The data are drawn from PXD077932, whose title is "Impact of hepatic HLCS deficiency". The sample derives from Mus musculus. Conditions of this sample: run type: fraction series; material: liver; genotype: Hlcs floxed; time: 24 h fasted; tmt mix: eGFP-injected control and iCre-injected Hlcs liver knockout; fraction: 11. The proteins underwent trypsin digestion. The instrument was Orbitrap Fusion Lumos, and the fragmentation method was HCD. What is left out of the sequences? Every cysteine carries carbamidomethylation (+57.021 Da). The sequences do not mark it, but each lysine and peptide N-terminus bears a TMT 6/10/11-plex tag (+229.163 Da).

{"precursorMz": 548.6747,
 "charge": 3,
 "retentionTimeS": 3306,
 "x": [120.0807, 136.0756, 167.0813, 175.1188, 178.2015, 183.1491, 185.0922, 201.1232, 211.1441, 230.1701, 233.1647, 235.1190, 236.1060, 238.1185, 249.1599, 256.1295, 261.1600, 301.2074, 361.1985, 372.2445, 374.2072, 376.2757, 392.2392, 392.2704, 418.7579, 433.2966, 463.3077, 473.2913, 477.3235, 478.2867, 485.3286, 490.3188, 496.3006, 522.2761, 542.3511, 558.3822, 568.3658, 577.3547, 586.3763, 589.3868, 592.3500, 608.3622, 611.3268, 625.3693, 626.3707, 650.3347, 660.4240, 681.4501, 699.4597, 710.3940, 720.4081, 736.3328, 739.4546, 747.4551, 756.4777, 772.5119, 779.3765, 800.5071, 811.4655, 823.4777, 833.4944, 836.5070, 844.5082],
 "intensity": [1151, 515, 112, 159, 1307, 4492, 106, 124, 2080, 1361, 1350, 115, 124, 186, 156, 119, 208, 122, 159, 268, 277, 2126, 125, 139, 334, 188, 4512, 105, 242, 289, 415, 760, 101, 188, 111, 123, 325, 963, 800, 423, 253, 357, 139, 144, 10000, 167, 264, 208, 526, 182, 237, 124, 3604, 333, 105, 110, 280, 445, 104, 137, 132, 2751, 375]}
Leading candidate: AALTLTPSAVNK - confident
Calculated mass: 1643.0024 Da
Matched intensity: 19%
Bonds covered: 11 of 11
Neutral mass: 1643.002 Da
Interpreted peaks: 230.1701 is intact tag | 301.2074 is b1 | 372.2445 is b2 | 376.2757 is y1 | 485.3286 is b3 | 490.3188 is y2 | 558.3822 is a4 | 568.3658 is b4-H2O | 586.3763 is b4 | 589.3868 is y3 | 660.4240 is y4 | 681.4501 is b5-H2O | 699.4597 is b5 | 747.4551 is y5 | 772.5119 is a6 | 800.5071 is b6 | 844.5082 is y6